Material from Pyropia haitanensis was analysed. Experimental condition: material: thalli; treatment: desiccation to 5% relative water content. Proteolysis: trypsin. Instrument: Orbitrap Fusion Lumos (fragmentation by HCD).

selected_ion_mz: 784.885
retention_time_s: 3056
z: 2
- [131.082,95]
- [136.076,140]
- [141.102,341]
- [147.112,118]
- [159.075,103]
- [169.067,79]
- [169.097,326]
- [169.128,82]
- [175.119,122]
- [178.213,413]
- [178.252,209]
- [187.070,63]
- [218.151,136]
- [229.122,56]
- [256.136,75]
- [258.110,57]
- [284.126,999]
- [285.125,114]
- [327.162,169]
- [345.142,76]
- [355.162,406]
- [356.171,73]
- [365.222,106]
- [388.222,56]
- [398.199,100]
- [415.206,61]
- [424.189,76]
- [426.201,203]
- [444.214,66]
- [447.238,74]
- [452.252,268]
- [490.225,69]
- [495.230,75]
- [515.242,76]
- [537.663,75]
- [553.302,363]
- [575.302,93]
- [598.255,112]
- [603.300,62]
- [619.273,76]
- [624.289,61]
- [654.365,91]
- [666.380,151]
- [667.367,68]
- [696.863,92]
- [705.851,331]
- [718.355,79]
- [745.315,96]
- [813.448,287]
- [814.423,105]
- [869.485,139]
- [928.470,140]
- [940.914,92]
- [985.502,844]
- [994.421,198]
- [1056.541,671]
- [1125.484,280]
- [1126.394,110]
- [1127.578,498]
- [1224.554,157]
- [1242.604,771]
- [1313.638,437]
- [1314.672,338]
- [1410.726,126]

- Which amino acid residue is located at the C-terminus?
  That is lysine (K).

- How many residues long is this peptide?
  Length: 16 residues.

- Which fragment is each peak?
  131.082 -> a2 | 141.102 -> internal-AP-CO | 147.112 -> y1 | 159.075 -> b2 | 169.097 -> internal-AP | 218.151 -> y2 | 258.110 -> internal-ADA | 284.126 -> internal-PAD | 327.162 -> b4 | 355.162 -> internal-APAD | 365.222 -> y3 | 424.189 -> b5-H2O | 426.201 -> internal-PADAA | 452.252 -> y4 | 553.302 -> y5 | 666.380 -> y6 | 705.851 -> y14++ | 813.448 -> y7 | 928.470 -> y8 | 985.502 -> y9 | 1056.541 -> y10 | 1127.578 -> y11 | 1242.604 -> y12 | 1313.638 -> y13

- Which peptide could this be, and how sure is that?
  SAPADAAGDFITSFAK
Probability: 99%

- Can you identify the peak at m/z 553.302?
  At m/z 553.302 the ion is y5, which denotes the last 5 residues (TSFAK), charge 1+.

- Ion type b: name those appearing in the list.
  b2 and b4.

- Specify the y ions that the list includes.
  y1, y2, y3, y4, y5, y6, y7, y8, y9, y10, y11, y12, y13 and y14.